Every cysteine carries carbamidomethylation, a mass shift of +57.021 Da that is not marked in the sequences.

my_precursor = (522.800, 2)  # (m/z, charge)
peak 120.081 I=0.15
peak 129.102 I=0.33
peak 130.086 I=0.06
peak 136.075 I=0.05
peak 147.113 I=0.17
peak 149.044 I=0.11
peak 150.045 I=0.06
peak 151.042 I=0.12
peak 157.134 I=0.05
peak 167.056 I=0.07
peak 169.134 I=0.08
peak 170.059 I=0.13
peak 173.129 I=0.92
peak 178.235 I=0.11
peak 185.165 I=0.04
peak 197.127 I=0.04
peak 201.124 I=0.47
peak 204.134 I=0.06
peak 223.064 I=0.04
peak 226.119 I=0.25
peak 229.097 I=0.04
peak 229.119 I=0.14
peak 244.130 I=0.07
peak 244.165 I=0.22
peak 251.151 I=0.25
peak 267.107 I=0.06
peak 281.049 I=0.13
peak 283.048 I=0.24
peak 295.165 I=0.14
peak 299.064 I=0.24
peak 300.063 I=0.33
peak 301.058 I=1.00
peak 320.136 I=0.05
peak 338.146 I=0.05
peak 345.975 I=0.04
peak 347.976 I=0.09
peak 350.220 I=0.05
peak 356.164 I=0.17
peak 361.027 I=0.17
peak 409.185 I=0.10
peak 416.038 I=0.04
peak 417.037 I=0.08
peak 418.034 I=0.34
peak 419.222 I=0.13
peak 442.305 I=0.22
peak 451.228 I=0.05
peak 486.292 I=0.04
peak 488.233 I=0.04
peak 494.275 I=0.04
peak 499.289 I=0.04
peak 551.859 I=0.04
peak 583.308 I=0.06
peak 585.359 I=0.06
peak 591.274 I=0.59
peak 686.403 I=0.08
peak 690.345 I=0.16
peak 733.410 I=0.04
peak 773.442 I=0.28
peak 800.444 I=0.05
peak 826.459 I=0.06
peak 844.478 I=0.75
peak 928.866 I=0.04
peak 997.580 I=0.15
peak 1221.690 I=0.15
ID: SLASTVELPK
Probability: 0.99
Modified residues: none
Calculated monoisotopic mass: 1043.5863 Da
From protein: Multifunctional fusion protein (LOC113493698, A0A7E5VGP8)
Residues: 18-27
Species: Trichoplusia ni
Fragment ions: 129.102 y(1)-18 | 130.086 y(1)-17 | 147.113 y(1) | 173.129 a(2) | 201.124 b(2) | 244.165 y(2) | 486.292 y(4) | 585.359 y(5) | 686.403 y(6) | 773.442 y(7) | 826.459 y(8)-18 | 844.478 y(8)

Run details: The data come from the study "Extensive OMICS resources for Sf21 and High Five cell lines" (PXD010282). The study's record names Spodoptera frugiperda and Trichoplusia ni. Conditions of this sample: strain: High Five; material: cells; extract: tryptic peptides, high pH reversed-phase prefractionated; method: MaxQuant Andromeda peak list, HCD FTMS. Proteins were cut into peptides with trypsin. Processing: isotope clusters collapsed and converted to charge 1; other peaks left as measured.